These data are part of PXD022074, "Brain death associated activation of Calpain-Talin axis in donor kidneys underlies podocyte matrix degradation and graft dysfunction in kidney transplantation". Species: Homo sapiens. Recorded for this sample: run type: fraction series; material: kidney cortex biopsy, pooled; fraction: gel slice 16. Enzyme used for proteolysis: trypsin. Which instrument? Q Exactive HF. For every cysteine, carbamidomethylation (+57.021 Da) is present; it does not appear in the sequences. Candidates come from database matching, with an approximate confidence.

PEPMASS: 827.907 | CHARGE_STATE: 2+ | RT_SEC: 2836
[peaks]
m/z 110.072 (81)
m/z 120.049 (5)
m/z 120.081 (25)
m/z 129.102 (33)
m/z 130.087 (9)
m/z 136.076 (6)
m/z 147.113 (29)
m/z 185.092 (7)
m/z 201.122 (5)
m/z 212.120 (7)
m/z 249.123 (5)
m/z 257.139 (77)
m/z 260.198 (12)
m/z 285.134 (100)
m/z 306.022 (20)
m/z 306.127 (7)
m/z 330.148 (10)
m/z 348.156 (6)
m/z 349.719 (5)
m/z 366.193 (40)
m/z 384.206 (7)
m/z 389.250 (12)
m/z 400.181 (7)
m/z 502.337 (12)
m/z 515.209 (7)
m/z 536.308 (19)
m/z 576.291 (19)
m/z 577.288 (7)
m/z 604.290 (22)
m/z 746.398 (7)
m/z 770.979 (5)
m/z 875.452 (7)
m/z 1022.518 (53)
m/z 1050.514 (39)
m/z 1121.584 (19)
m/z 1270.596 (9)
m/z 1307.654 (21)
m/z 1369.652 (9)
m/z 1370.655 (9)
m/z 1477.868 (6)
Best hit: VTM(ox)WVFEEDIGGKK
Conf.: 90%
Calculated monoisotopic mass: 1653.8072 Da
Cleavages seen: 9 of 13
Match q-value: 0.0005
Protein match: Glycerol-3-phosphate dehydrogenase [NAD(+)], cytoplasmic (GPD1, P21695)
Residues: 36-49
Taxon: Homo sapiens
Observed mass: 1653.799 Da
Assignments: 120.081 -> imm F | 129.102 -> y_1-18 | 130.087 -> y_1-17 | 147.113 -> y_1 | 201.122 -> b_2 | 330.148 -> b_3-18 | 348.156 -> b_3 | 389.250 -> y_4 | 502.337 -> y_5 | 746.398 -> y_7 | 875.452 -> y_8 | 1022.518 -> y_9 | 1121.584 -> y_10 | 1307.654 -> y_11
Likely also present: HFVGYPTNSDFELK (2+, m/z 827.40): 260.198 -> y_2 | 285.134 -> b_2 | 384.206 -> b_3 | 536.308 -> y_4 | 604.290 -> b_5 | 1050.514 -> y_9 | 1270.596 -> y_11